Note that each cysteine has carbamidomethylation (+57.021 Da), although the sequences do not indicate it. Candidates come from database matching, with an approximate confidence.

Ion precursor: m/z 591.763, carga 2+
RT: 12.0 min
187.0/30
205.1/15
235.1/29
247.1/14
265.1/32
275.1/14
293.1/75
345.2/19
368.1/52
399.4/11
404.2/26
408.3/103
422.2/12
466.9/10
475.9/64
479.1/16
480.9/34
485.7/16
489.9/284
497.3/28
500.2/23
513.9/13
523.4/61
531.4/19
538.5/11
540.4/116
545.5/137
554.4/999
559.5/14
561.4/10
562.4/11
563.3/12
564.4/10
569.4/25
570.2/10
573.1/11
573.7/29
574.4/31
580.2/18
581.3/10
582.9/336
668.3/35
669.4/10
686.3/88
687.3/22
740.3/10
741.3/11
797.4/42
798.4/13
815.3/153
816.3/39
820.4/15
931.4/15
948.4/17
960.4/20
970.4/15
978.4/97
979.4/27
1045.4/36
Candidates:
* HPQHSVEYEG (99%)
Modifications: none
Elemental formula: C51H71N15O18
Calculated mass: 1181.5102 Da
Matched intensity: 76%
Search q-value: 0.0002
Precursor neutral mass: 1181.511 Da
Specificity: one end was not made by the enzyme
Fragment annotation: 368.1 (y3 +YEG), 497.3 (y4 +E), 1045.4 (y9), 523.4 (y9++), 235.1 (b2 +HP), 500.2 (b4 +QH), 686.3 (b6 +SV), 815.3 (b7 +E), 408.3 (b7++), 978.4 (b8 +Y), 489.9 (b8++), 554.4 (b9++ +E), 187.0 (y2-H2O), 668.3 (b6-H2O), 797.4 (b7-H2O), 960.4 (b8-H2O), 545.5 (b9-H2O++), 582.9 (prec-H2O++), 687.3 (b6 M+1), 816.3 (b7 M+1), 979.4 (b8 M+1)

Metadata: Sample details: run type: standard; material: synthetic tryptic peptide pool. These are CID spectra acquired on Orbitrap Fusion ETD. Low-resolution MS/MS; allow 0.5 m/z on fragment masses. Sample: chemically synthesised peptides.